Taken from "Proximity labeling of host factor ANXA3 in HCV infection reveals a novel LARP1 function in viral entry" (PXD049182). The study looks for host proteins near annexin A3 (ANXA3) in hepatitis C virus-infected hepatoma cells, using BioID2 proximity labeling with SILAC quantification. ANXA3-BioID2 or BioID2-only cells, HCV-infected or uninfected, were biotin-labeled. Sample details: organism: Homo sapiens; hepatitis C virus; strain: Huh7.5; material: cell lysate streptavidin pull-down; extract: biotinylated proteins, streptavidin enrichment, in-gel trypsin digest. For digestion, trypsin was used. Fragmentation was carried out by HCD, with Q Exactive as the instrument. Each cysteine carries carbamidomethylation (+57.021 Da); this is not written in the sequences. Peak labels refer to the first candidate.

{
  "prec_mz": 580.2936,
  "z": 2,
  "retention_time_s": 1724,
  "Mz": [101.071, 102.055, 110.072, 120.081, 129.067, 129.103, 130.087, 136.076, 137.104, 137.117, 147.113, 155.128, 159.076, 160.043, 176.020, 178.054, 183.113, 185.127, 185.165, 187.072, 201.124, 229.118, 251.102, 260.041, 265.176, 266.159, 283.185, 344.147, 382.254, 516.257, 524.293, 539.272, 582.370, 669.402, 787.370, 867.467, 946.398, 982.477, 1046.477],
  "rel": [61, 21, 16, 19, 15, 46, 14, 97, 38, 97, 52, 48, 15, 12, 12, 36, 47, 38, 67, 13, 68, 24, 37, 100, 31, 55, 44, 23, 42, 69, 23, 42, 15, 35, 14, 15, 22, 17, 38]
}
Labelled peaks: 155.128 y1; 283.185 y2; 382.254 y3; 582.370 y5; 669.402 y6; 229.118 b2; 344.147 b3; 137.117 y1-H2O; 265.176 y2-H2O; 266.159 y2-NH3; 867.467 y8-CH4SO; 201.124 a2; 101.071 imm(Q)
Putative IDs: {"LDDM[Oxidation]SSIVQK[Label:13C(6)15N(2)]": 0.99}
PTMs: oxidation on M4 and a heavy SILAC label on K10; Formula: C41[13C]6H82N10[15N]2O19S; Theoretical neutral mass: 1158.5682 Da; Precursor error: +3.8 ppm; Share of listed intensity explained: 38%; Cleavages seen: 7 of 9; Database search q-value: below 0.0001; Protein match: Nuclear RNA export factor 1 (NXF1, Q9UBU9); Residues: 280-289